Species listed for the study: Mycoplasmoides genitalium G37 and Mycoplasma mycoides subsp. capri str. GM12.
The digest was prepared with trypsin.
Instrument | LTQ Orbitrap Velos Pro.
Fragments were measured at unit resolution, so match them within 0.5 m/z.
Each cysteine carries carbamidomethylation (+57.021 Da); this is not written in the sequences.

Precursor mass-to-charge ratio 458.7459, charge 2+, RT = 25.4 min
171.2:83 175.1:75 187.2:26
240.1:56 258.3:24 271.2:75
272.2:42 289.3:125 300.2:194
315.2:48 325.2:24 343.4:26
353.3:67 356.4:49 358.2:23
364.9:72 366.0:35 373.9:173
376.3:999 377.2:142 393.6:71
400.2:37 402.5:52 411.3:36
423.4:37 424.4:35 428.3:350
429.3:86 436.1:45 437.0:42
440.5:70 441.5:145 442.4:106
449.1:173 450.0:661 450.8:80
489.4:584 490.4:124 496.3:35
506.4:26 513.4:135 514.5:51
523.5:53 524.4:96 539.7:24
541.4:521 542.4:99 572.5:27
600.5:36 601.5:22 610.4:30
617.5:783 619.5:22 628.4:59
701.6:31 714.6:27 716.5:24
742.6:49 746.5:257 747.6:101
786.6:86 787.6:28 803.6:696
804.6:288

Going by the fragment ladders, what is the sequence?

Since the precursor at m/z 458.7459 has charge 2+, its neutral mass is 915.477 Da.

Reading the y ions from the C-terminus, with water plus a proton (19.018) as the start:
y2 289.3: +270.3 = a gap that fits N + R (order open)
y3 376.3: +87.0 = S
y4 489.4: +113.1 = L/I
y5 617.5: +128.1 = K/Q
y6 746.5: +129.0 = E
y7 803.6: +57.1 = G
Last y ion to MH+: 112.9 = L/I

b series, read from the N-terminus, starting from a proton (1.007):
b2 171.2: +170.2 = a gap that fits A + V, or G + L/I (order open)
b3 300.2: +129.0 = E
b4 428.3: +128.1 = K/Q
b5 541.4: +113.1 = L/I
b6 628.4: +87.0 = S
Last b ion to MH+ minus water: 270.1 = a gap that fits N + R (order open)

The steps fix LGE(K/Q)LS<270.3>, where a mass stands for residues that they leave open. Leu and Ile weigh the same, so both are written L.

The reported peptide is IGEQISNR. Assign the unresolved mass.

NR weighs 270.144, for the gap of 270.3.
Its calculated mass is 915.477 Da, and the precursor gives 915.477.

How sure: 99%
Peaks accounted for: 171.2 is b2 | 289.3 is y2 | 300.2 is b3 | 373.9 is y6++ | 376.3 is y3 | 377.2 is y3 M+1 | 411.3 is b4-NH3 | 428.3 is b4 | 429.3 is b4 M+1 | 450.0 is prec-H2O++ | 489.4 is y4 | 490.4 is y4 M+1 | 513.4 is a5 | 524.4 is b5-NH3 | 541.4 is b5 | 542.4 is b5 M+1 | 610.4 is b6-H2O | 617.5 is y5 | 628.4 is b6 | 746.5 is y6 | 747.6 is y6 M+1 | 803.6 is y7 | 804.6 is y7 M+1